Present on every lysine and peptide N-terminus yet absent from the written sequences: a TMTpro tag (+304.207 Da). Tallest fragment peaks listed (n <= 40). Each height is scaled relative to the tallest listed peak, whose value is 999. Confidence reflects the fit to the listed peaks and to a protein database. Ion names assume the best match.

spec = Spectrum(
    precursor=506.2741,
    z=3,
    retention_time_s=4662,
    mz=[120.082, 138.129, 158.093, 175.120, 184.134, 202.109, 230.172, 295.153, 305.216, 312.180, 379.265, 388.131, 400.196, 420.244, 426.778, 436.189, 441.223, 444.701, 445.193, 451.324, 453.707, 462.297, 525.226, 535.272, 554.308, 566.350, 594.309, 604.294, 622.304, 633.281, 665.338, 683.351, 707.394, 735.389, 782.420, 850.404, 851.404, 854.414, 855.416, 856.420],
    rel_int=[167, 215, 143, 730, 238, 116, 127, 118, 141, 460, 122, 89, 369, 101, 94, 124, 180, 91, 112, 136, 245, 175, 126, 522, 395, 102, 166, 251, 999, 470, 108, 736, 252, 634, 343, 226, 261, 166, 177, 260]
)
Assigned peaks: {"158.093": "y1-NH3", "175.120": "y1", "295.153": "y2-NH3", "305.216": "tag ion", "312.180": "y2", "420.244": "b1", "441.223": "y3", "535.272": "b2", "554.308": "y4", "594.309": "a3", "604.294": "b3-H2O", "622.304": "b3", "665.338": "y5-H2O", "683.351": "y5", "707.394": "a4", "735.389": "b4", "782.420": "y6"}
Proposed peptides:
1. DDSLVELEHR [99%]
Modified residues: only the fixed ones
Elemental formula: C58[13C]7H106N16[15N]2O23
Calculated mass: 1515.7854 Da
Intensity explained: 60%
Neutral mass: 1515.800 Da
Order taken from the database: none

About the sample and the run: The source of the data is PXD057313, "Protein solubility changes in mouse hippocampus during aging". Sample: Mus musculus. Sample conditions: run type: fraction series; material: hippocampus; fraction: 15. Digested with trypsin. Instrument used: Orbitrap Exploris 480. Fragmentation used: HCD.